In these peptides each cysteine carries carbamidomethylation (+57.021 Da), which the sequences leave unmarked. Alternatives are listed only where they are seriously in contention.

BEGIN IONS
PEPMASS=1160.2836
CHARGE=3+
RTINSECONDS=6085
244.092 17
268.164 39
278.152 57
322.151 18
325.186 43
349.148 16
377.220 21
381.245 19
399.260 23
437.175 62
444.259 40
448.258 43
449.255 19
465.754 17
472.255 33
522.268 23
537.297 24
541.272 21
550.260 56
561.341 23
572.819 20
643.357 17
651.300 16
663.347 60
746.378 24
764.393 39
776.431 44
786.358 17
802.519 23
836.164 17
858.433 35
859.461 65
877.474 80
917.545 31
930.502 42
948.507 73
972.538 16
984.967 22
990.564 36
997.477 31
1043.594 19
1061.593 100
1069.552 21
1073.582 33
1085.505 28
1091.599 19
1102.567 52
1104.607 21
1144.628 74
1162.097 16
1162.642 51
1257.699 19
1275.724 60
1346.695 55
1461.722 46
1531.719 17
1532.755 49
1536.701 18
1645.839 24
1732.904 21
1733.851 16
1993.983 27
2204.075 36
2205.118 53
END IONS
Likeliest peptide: TIPHSDILLTAIPIGGFSLADGGEADDKIIAVMK, probability 99%
Mods: none | Molecular formula: C156H256N38O49S | Theoretical neutral mass: 3477.8429 Da | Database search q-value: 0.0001 | Species: Nitrospira moscoviensis | Observed mass: 3477.829 Da
Peak labels:
| m/z | ion |
|---|---|
| 244.09 | int ADG |
| 268.16 | int PIG |
| 278.15 | y2 |
| 322.15 | int PHS |
| 325.19 | int PIGG |
| 349.15 | int GGFS |
| 377.22 | y3 |
| 381.25 | int IPIG |
| 399.26 | int LLTA |
| 437.18 | int PHSD |
| 448.26 | y4 |
| 472.26 | int PIGGF |
| 537.30 | b10-H2O^2 |
| 550.26 | int PHSDI |
| 561.34 | y5 |
| 572.82 | b11-H2O^2 |
| 651.30 | b6 |
| 663.35 | int PHSDIL |
| 746.38 | b7-H2O |
| 764.39 | b7 |
| 802.52 | y7 |
| 858.43 | y17-NH3^2 |
| 859.46 | b8-H2O |
| 877.47 | b8 |
| 917.55 | y8 |
| 972.54 | b9-H2O |
| 990.56 | b9 |
| 1091.60 | b10 |
| 1102.57 | y22^2 |
| 1144.63 | b11-H2O |
| 1162.64 | b11 |
| 1275.72 | b12 |
| 1346.70 | y13 |
| 1461.72 | y14 |
| 1532.76 | y15 |
| 1645.84 | y16 |
| 1993.98 | y20 |

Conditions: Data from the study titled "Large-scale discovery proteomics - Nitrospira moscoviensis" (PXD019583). The sample was obtained from Nitrospira moscoviensis. enzyme=trypsin. These spectra were measured on Q Exactive.